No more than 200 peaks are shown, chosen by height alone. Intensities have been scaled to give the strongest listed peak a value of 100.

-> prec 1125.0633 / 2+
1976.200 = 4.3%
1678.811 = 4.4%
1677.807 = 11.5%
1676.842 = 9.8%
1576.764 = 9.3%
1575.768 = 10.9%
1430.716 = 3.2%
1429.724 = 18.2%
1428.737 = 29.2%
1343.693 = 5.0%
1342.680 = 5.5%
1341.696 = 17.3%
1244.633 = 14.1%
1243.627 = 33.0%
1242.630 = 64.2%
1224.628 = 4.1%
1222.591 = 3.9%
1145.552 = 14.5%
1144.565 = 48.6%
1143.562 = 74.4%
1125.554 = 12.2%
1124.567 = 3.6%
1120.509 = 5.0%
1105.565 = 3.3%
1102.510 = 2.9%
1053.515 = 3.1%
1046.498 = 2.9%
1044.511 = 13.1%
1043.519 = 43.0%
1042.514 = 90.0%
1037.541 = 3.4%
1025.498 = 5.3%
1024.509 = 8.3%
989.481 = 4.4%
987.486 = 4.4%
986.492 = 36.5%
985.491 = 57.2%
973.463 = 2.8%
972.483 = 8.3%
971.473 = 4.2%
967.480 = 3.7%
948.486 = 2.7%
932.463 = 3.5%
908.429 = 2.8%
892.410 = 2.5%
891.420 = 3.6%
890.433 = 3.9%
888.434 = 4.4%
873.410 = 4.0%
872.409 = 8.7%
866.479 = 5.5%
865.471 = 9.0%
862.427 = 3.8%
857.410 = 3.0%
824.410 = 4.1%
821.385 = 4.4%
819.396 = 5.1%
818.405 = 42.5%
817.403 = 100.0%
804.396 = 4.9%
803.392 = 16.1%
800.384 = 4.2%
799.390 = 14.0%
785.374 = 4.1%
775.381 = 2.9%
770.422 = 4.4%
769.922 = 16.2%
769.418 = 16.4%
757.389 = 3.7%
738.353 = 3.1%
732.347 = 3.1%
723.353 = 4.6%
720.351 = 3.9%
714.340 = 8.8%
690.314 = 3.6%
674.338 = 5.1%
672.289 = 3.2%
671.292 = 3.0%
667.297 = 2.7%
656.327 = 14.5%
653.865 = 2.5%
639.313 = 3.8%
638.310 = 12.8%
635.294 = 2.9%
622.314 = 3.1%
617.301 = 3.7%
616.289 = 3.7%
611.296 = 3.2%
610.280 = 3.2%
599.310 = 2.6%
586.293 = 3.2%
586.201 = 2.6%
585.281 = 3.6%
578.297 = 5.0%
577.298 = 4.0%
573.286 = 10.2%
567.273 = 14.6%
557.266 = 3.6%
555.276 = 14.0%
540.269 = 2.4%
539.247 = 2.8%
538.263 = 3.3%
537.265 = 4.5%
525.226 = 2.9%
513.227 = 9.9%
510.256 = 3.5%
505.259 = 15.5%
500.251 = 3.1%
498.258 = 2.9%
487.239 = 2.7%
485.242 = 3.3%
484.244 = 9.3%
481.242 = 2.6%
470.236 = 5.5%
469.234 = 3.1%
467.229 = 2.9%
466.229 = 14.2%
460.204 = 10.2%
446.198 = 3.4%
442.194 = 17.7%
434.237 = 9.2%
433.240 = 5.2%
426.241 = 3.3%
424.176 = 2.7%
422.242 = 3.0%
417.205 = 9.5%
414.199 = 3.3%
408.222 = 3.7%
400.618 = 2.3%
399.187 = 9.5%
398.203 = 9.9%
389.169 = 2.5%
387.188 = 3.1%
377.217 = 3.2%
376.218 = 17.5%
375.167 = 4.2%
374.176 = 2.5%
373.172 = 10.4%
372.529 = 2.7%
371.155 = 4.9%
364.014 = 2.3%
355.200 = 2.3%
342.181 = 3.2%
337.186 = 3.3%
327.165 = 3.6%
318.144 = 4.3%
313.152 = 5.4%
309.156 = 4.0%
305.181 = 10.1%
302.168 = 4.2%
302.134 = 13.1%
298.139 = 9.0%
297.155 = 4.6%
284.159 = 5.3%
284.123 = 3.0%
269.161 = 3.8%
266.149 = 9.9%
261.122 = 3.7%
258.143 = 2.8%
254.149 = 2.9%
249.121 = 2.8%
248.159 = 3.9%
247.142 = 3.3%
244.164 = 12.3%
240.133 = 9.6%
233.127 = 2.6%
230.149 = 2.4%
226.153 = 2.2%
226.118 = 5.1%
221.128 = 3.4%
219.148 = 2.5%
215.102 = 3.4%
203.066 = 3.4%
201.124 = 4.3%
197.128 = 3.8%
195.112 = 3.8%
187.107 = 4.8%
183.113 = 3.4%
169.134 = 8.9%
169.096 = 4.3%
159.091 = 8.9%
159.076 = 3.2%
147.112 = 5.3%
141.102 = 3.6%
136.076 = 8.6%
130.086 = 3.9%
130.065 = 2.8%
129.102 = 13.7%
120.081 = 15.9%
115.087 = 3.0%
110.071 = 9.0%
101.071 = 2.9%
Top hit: ASVDSLTFSVVTGPAPSQEAGTK, 0.99
Modifications: none; Molecular formula: C97H157N25O36; Calculated monoisotopic mass: 2248.1223 Da; Precursor mass error: -4.6 ppm; Taxon: Homo sapiens; Neutral mass: 2248.112 Da
Fragment matches:
147.112  y1 +K
248.159  y2 +T
305.181  y3 +G
376.218  y4 +A
505.259  y5 +E
720.351  y7 +SQ
817.403  y8 +P
888.434  y9 +A
985.491  y10 +P
1042.514  y11 +G
1143.562  y12 +T
1242.630  y13 +V
1341.696  y14 +V
1428.737  y15 +S
1676.842  y17 +TF
159.076  b2 +AS
258.143  b3 +V
373.172  b4 +D
460.204  b5 +S
573.286  b6 +L
674.338  b7 +T
908.429  b9 +FS
129.102  y1-H2O
130.086  y1-NH3
616.289  y6-NH3
799.390  y8-H2O
967.480  y10-H2O
1024.509  y11-H2O
1224.628  y13-H2O
240.133  b3-H2O
442.194  b5-H2O
555.276  b6-H2O
656.327  b7-H2O
803.392  b8-H2O
230.149  a3
141.102  int PA-CO
169.096  int PA
183.113  int SL-H2O
187.107  int SV
201.124  int SL
203.066  int DS
215.102  int VD
221.128  int TF-CO
226.118  int GPA
249.121  int TF
266.149  int PAP
284.123  int SVD-H2O
284.159  int SLT-H2O
302.134  int SVD
302.168  int SLT
313.152  int PSQ
327.165  int TGPA
389.169  int SVDS
433.240  int FSVV
481.242  int PAPSQ
513.227  int PSQEA
610.280  int PAPSQE
101.071  imm. Q
120.081  imm. F
374.176  b4 isotope
804.396  b8-H2O isotope
818.405  y8 isotope
986.492  y10 isotope
1043.519  y11 isotope
1144.565  y12 isotope
1243.627  y13 isotope
1244.633  y13 2nd isotope

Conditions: Species sampled: Homo sapiens. Sample details: run type: fraction series; strain: MHCC97H; material: cells; health: hepatocellular carcinoma; method: Q Exactive, data-dependent LC-MS/MS. Precursors were fragmented using HCD.